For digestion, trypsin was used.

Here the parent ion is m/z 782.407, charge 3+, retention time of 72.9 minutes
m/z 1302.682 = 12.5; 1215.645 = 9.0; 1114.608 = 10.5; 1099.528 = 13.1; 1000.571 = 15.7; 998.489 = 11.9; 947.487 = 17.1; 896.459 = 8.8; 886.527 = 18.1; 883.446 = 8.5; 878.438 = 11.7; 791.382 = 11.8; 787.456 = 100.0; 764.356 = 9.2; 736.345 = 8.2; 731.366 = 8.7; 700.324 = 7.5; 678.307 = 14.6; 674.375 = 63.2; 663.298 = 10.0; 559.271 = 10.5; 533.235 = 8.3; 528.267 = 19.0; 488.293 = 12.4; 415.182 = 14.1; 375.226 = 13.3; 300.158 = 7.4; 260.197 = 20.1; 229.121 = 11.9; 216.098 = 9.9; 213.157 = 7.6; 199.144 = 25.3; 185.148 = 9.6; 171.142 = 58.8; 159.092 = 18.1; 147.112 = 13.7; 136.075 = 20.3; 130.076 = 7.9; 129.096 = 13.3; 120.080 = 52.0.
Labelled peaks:
147.11  y1
260.20  y2
375.23  y3
674.38  y6
787.46  y7
886.53  y8
1000.57  y9
1114.61  y10
1215.65  y11
1302.68  y12
199.14  b2
896.46  b8
731.37  b7-H2O
878.44  b8-H2O
216.10  internal-TN
415.18  internal-GEID
120.08  immonium F
First choice: VVSTNTFFFSTNNVIGEIDIK
P(correct): 99%
PTMs: none | Formula: C107H165N25O34 | Monoisotopic mass: 2344.1951 Da | Bonds covered: 12 of 20 | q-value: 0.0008 | Neutral mass: 2344.199 Da | Termini: one end was not made by the enzyme | Order taken from the database: S3-F8, G16-I18